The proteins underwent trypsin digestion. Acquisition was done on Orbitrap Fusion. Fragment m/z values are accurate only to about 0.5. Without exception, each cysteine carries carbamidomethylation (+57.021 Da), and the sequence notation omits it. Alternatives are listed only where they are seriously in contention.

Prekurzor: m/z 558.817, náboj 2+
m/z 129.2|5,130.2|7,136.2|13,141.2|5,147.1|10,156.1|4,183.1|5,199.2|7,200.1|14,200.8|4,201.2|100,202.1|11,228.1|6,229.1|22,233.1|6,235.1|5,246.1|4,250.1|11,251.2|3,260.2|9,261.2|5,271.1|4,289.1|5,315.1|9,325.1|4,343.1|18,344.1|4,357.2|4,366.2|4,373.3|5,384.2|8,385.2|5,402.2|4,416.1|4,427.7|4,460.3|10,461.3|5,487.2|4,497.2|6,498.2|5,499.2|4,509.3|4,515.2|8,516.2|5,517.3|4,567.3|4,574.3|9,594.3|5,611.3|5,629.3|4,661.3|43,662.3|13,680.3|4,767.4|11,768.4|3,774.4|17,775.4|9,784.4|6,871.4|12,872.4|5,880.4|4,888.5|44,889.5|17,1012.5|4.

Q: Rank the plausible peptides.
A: DINLSNSLLK - high

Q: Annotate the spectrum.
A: 129.2: y(1)-18, 147.1: y(1), 201.2: a(2), 229.1: b(2), 260.2: y(2), 315.1: a(3), 325.1: b(3)-18, 343.1: b(3), 373.3: y(3), 460.3: y(4), 515.2: a(5), 574.3: y(5), 629.3: a(6), 661.3: y(6), 662.3: y(6) isotope, 774.4: y(7), 775.4: y(7) isotope, 871.4: y(8)-17, 872.4: y(8)-17 isotope, 888.5: y(8), 889.5: y(8) isotope

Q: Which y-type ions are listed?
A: y1, y2, y3, y4, y5, y6, y7 and y8.

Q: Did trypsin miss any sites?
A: No site was missed.

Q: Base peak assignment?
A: m/z 201.2 is assigned as a(2), that is, the first 2 residues (DI), charge 1+, minus CO.